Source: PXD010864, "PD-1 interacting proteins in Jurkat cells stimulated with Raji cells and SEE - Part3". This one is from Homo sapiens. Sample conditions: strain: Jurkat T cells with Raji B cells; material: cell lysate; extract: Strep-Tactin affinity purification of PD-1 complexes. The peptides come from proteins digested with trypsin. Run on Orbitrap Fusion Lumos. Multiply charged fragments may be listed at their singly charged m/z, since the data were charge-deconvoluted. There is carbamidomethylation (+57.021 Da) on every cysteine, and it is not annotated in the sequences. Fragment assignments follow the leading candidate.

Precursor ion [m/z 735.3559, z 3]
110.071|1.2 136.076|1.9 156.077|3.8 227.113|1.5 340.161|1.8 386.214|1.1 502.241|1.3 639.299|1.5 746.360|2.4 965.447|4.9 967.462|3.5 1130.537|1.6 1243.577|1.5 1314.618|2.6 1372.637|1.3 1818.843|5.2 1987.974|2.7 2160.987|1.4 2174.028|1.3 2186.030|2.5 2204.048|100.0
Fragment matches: none
Best match: unidentified